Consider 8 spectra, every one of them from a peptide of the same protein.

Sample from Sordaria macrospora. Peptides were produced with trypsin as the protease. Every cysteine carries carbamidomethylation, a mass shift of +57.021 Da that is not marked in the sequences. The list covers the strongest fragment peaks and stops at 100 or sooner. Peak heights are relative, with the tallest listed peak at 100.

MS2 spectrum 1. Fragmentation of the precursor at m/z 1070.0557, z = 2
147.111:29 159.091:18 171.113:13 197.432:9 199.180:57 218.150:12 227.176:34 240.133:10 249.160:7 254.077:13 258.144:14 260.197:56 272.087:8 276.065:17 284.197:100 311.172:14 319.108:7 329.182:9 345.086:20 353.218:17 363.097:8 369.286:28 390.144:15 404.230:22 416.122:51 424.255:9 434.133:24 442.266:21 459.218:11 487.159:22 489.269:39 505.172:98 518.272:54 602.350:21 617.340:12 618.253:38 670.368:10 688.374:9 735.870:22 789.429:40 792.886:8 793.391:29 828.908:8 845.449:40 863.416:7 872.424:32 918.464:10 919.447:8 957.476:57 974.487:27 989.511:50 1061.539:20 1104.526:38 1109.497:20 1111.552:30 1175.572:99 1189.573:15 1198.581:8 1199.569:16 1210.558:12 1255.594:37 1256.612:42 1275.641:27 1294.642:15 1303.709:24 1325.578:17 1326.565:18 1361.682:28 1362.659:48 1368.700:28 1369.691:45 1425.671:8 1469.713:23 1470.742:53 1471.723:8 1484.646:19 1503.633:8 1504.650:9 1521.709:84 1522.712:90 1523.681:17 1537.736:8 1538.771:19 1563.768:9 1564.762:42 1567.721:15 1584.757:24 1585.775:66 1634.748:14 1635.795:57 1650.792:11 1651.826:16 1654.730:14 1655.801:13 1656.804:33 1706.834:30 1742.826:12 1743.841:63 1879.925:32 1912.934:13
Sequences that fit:
* LIGLSAN(+0.98)TLGSHEGWINDIK (prob. 98%)
Fragment assignments:
m/z 147.111: y1
m/z 159.091: Imm-W
m/z 199.180: a2
m/z 227.176: b2
m/z 240.133: internal GLS-H2O
m/z 258.144: internal GLS
m/z 260.197: y2
m/z 284.197: b3
m/z 329.182: internal GLSA
m/z 489.269: y4
m/z 602.350: y5
m/z 670.368: b7
m/z 792.886: y14++
m/z 845.449: y7
m/z 863.416: y16-NH3++
m/z 919.447: y17-H2O++
m/z 957.476: y8-NH3
m/z 974.487: y8
m/z 1061.539: prec-NH3++
m/z 1111.552: y9
m/z 1198.581: y10
m/z 1255.594: y11
m/z 1294.642: b13
m/z 1368.700: y12
m/z 1469.713: y13
m/z 1537.736: b15
m/z 1567.721: y14-NH3
m/z 1584.757: y14
m/z 1655.801: y15
m/z 1742.826: y16
m/z 1879.925: b18
m/z 1912.934: y18

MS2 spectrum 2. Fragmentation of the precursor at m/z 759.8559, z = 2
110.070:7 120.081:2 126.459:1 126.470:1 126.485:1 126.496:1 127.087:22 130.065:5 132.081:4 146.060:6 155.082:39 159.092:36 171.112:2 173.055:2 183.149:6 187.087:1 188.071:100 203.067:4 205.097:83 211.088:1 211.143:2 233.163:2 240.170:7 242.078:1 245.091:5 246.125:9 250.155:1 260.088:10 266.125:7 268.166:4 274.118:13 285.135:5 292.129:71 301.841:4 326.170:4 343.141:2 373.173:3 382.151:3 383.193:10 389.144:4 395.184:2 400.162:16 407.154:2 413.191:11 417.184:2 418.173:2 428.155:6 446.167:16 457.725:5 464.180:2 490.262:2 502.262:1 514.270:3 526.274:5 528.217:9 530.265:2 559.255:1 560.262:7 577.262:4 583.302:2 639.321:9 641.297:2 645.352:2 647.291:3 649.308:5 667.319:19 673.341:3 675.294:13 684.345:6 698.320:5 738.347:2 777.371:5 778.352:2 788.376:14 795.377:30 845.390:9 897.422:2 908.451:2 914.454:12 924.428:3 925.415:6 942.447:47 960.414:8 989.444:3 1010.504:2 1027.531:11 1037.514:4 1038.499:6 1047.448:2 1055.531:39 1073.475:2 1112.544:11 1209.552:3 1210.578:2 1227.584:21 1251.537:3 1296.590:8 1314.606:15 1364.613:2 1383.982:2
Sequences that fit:
* GPIDFHQFIGDSW (prob. 99%)
Fragment assignments:
m/z 110.070: Imm-H
m/z 120.081: Imm-F
m/z 127.087: a2
m/z 155.082: b2
m/z 159.092: Imm-W
m/z 171.112: internal IG
m/z 173.055: internal GD
m/z 183.149: internal PI-CO
m/z 187.087: y1-H2O
m/z 203.067: internal DS
m/z 205.097: y1
m/z 211.143: internal PI
m/z 240.170: a3
m/z 242.078: internal GDS-H2O
m/z 250.155: b3-H2O
m/z 260.088: internal GDS
m/z 266.125: internal HQ
m/z 268.166: b3
m/z 274.118: y2-H2O
m/z 285.135: internal FH
m/z 292.129: y2
m/z 326.170: internal PID
m/z 373.173: internal IGDS
m/z 383.193: b4
m/z 389.144: y3-H2O
m/z 400.162: internal DFH
m/z 407.154: y3
m/z 413.191: internal FHQ
m/z 446.167: y4-H2O
m/z 464.180: y4
m/z 526.274: internal HQFI
m/z 528.217: internal DFHQ
m/z 530.265: b5
m/z 559.255: y5-H2O
m/z 560.262: internal FHQF
m/z 577.262: y5
m/z 639.321: a6
m/z 649.308: b6-H2O
m/z 667.319: b6
m/z 777.371: b7-H2O
m/z 778.352: b7-NH3
m/z 795.377: b7
m/z 914.454: a8
m/z 924.428: b8-H2O
m/z 925.415: b8-NH3
m/z 942.447: b8
m/z 989.444: y8
m/z 1027.531: a9
m/z 1037.514: b9-H2O
m/z 1038.499: b9-NH3
m/z 1055.531: b9
m/z 1112.544: b10
m/z 1227.584: b11
m/z 1251.537: y10
m/z 1296.590: b12-H2O
m/z 1314.606: b12
m/z 1364.613: y11

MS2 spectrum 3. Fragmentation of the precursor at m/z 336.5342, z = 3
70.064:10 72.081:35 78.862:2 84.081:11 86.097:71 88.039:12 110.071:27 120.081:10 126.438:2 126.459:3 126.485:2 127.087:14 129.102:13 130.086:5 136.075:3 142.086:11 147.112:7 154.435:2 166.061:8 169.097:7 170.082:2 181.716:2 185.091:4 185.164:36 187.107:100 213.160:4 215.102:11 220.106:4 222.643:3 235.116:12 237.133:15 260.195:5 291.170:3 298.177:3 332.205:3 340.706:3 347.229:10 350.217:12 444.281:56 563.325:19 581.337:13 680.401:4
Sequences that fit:
* DVIVHPSIK (prob. 99%)
Fragment assignments:
m/z 70.064: Imm-P
m/z 72.081: Imm-V
m/z 84.081: Imm-K-NH3
m/z 86.097: Imm-L/I
m/z 88.039: a1
m/z 110.071: Imm-H
m/z 129.102: y1-H2O
m/z 130.086: y1-NH3
m/z 147.112: y1
m/z 185.091: internal PS
m/z 185.164: internal VI-CO
m/z 187.107: a2
m/z 213.160: internal VI
m/z 215.102: b2
m/z 222.643: y4++
m/z 235.116: internal HP
m/z 237.133: internal VH
m/z 260.195: y2
m/z 291.170: y5++
m/z 298.177: internal PSI
m/z 340.706: y6++
m/z 347.229: y3
m/z 350.217: internal IVH
m/z 444.281: y4
m/z 563.325: y5-H2O
m/z 581.337: y5
m/z 680.401: y6

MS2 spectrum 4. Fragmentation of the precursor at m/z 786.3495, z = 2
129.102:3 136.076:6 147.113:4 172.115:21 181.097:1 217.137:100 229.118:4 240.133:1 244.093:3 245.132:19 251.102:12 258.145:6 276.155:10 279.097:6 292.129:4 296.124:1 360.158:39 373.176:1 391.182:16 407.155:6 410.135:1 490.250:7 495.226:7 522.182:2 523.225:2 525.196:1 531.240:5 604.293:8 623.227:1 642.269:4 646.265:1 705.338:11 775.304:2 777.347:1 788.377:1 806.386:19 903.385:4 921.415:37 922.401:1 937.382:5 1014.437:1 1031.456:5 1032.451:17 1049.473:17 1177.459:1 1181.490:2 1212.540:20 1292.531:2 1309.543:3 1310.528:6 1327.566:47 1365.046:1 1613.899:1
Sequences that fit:
* MIDYQDTTNVDEK (prob. 99%)
Fragment assignments:
m/z 129.102: y1-H2O
m/z 136.076: Imm-Y
m/z 147.113: y1
m/z 217.137: a2
m/z 229.118: internal ID
m/z 244.093: internal QD
m/z 245.132: b2
m/z 251.102: internal DY-CO
m/z 258.145: y2-H2O
m/z 276.155: y2
m/z 279.097: internal DY
m/z 292.129: internal YQ
m/z 360.158: b3
m/z 391.182: y3
m/z 407.155: internal DYQ
m/z 490.250: y4
m/z 495.226: a4
m/z 522.182: internal DYQD
m/z 523.225: b4
m/z 604.293: y5
m/z 705.338: y6
m/z 777.347: prec-H2O++
m/z 788.377: y7-H2O
m/z 806.386: y7
m/z 921.415: y8
m/z 1031.456: y9-H2O
m/z 1032.451: y9-NH3
m/z 1049.473: y9
m/z 1212.540: y10
m/z 1309.543: y11-H2O
m/z 1310.528: y11-NH3
m/z 1327.566: y11

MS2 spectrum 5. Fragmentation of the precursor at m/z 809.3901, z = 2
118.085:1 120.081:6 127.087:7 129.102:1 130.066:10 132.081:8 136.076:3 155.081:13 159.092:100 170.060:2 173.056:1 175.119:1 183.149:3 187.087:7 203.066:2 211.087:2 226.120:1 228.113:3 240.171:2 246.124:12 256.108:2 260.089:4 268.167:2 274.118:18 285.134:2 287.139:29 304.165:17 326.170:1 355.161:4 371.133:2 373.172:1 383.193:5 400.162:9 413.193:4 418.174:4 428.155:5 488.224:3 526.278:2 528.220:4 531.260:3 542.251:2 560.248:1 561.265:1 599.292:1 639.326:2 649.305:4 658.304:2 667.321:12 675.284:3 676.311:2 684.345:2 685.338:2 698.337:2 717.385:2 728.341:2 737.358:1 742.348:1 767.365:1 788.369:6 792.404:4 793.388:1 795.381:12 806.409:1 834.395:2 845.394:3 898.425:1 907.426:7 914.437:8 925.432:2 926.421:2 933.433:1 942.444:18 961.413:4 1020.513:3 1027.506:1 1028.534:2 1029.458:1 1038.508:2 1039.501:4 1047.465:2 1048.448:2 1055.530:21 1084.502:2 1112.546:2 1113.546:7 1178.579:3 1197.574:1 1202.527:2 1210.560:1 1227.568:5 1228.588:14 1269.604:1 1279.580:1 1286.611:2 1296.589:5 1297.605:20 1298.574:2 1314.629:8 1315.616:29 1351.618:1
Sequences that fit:
* GPIDFHQFIGDSWV (prob. 99%)
Fragment assignments:
m/z 118.085: y1
m/z 120.081: Imm-F
m/z 127.087: a2
m/z 155.081: b2
m/z 159.092: Imm-W
m/z 173.056: internal GD
m/z 203.066: internal DS
m/z 240.171: a3
m/z 246.124: internal SW-CO
m/z 256.108: internal SW-H2O
m/z 260.089: internal GDS
m/z 268.167: b3
m/z 274.118: internal SW
m/z 285.134: internal FH
m/z 304.165: y2
m/z 326.170: internal PID
m/z 373.172: internal IGDS
m/z 383.193: b4
m/z 400.162: internal DFH
m/z 413.193: internal FHQ
m/z 488.224: y4-H2O
m/z 526.278: internal HQFI
m/z 528.220: internal DFHQ
m/z 639.326: a6
m/z 649.305: b6-H2O
m/z 667.321: b6
m/z 742.348: b13-NH3++
m/z 795.381: b7
m/z 925.432: b8-NH3
m/z 933.433: y8-H2O
m/z 942.444: b8
m/z 1038.508: b9-NH3
m/z 1055.530: b9
m/z 1112.546: b10
m/z 1210.560: b11-NH3
m/z 1227.568: b11
m/z 1286.611: a12
m/z 1296.589: b12-H2O
m/z 1297.605: b12-NH3
m/z 1314.629: b12

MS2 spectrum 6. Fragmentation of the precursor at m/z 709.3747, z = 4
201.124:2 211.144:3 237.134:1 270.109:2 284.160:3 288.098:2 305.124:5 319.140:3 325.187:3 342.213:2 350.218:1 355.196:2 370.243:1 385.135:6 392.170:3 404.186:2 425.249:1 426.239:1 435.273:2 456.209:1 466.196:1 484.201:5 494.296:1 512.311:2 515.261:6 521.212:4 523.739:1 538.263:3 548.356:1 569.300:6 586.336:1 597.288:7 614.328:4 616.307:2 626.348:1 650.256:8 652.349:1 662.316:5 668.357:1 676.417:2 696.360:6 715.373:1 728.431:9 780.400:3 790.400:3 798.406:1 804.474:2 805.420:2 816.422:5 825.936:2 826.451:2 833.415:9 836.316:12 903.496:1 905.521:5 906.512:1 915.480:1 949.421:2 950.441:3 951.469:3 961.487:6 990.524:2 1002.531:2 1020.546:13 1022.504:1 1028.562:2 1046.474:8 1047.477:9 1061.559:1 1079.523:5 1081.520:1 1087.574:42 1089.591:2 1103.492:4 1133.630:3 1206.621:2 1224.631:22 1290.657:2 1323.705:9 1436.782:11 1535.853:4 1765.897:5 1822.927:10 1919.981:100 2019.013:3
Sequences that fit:
* VTTPINW(+3.99)VPGDDVIVHPSIKGEEATR (prob. 90%)
Fragment assignments:
m/z 201.124: b2
m/z 211.144: internal PI
m/z 237.134: internal VH
m/z 270.109: internal PGD
m/z 284.160: b3-H2O
m/z 305.124: internal NW(+3.99)
m/z 325.187: internal PIN
m/z 350.218: internal IVH
m/z 385.135: internal PGDD
m/z 484.201: internal PGDDV
m/z 494.296: b5-H2O
m/z 512.311: b5
m/z 515.261: internal PINW(+3.99)
m/z 597.288: internal PGDDVI
m/z 614.328: internal PINW(+3.99)V
m/z 626.348: b6
m/z 662.316: y6
m/z 790.400: y7
m/z 798.406: b7-H2O
m/z 816.422: b7
m/z 825.936: y15++
m/z 903.496: y8
m/z 915.480: b8
m/z 990.524: y9
m/z 1087.574: y10
m/z 1206.621: y11-H2O
m/z 1224.631: y11
m/z 1323.705: y12
m/z 1436.782: y13
m/z 1535.853: y14
m/z 1765.897: y16
m/z 1822.927: y17
m/z 1919.981: y18
m/z 2019.013: y19

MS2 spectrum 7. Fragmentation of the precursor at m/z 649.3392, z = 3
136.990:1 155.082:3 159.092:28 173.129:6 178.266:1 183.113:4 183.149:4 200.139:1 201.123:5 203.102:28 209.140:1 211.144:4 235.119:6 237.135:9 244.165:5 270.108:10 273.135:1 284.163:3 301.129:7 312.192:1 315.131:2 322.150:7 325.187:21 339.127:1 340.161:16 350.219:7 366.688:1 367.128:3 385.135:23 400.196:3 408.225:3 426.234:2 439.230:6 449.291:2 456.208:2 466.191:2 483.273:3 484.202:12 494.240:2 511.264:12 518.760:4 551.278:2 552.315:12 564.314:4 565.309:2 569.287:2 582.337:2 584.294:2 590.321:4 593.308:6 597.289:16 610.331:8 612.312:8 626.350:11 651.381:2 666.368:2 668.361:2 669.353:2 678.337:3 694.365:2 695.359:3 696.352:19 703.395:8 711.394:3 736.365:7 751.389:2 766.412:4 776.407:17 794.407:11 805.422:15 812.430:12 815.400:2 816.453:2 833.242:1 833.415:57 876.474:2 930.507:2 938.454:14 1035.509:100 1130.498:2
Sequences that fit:
* VTTPINWVPGDDVIVHPS (prob. 99%)
Fragment assignments:
m/z 155.082: internal PG
m/z 159.092: Imm-W
m/z 173.129: a2
m/z 183.113: b2-H2O
m/z 183.149: internal PI-CO
m/z 201.123: b2
m/z 203.102: y2
m/z 209.140: internal VH-CO
m/z 211.144: internal PI
m/z 235.119: internal HP
m/z 237.135: internal VH
m/z 270.108: internal PGD
m/z 273.135: internal NW-CO
m/z 284.163: b3-H2O
m/z 301.129: internal NW
m/z 312.192: internal TPI
m/z 322.150: y3-H2O
m/z 325.187: internal PIN
m/z 340.161: y3
m/z 350.219: internal IVH
m/z 385.135: internal PGDD
m/z 400.196: internal NWV
m/z 426.234: internal TPIN
m/z 439.230: y4
m/z 484.202: internal PGDDV
m/z 511.264: internal PINW
m/z 552.315: y5
m/z 597.289: internal PGDDVI
m/z 610.331: internal PINWV
m/z 626.350: b6
m/z 651.381: y6
m/z 766.412: y7
m/z 812.430: b7
m/z 938.454: y9
m/z 1035.509: y10

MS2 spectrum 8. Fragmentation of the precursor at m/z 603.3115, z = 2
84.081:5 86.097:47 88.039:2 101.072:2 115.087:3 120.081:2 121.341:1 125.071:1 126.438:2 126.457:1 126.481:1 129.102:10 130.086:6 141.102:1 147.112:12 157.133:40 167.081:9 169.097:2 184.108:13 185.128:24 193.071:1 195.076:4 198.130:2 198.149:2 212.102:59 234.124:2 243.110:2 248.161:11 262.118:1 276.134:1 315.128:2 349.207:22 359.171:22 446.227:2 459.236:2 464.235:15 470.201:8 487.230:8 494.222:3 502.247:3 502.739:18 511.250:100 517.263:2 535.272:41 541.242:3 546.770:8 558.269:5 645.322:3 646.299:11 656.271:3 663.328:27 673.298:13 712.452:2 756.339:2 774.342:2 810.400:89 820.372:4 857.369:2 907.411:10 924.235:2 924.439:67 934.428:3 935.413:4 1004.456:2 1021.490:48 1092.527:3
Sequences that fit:
* IAPNFQADTTK (prob. 99%)
Fragment assignments:
m/z 84.081: Imm-K-NH3
m/z 86.097: Imm-L/I
m/z 88.039: Imm-D
m/z 101.072: Imm-Q
m/z 120.081: Imm-F
m/z 129.102: y1-H2O
m/z 130.086: y1-NH3
m/z 141.102: internal AP-CO
m/z 147.112: y1
m/z 157.133: a2
m/z 169.097: internal AP
m/z 184.108: internal PN-CO
m/z 185.128: b2
m/z 212.102: internal PN
m/z 234.124: internal NF-CO
m/z 248.161: y2
m/z 262.118: internal NF
m/z 276.134: internal FQ
m/z 315.128: internal QAD
m/z 349.207: y3
m/z 359.171: internal PNF
m/z 446.227: y4-H2O
m/z 464.235: y4
m/z 487.230: internal PNFQ
m/z 502.247: y9-H2O++
m/z 502.739: y9-NH3++
m/z 511.250: y9++
m/z 517.263: y5-H2O
m/z 535.272: y5
m/z 546.770: y10++
m/z 558.269: internal PNFQA
m/z 645.322: y6-H2O
m/z 646.299: y6-NH3
m/z 663.328: y6
m/z 673.298: internal PNFQAD
m/z 810.400: y7
m/z 907.411: y8-NH3
m/z 924.439: y8
m/z 1004.456: y9-NH3
m/z 1021.490: y9
m/z 1092.527: y10

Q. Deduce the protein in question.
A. Thioredoxin domain-containing protein (SMACR_07435, A0A8S8ZLW2).

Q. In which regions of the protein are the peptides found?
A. IAPNFQADTTK (15-25), GPIDFHQFIGDSW (26-38), GPIDFHQFIGDSWV (26-39), LIGLSANTLGSHEGWINDIK (73-92), MIDYQDTTNVDEK (117-129), VTTPINWVPGDDVIVHPS (179-196), VTTPINWVPGDDVIVHPSIKGEEATR (179-204), DVIVHPSIK (190-198).

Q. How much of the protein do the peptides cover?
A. 37% of the sequence (84 out of 225 residues).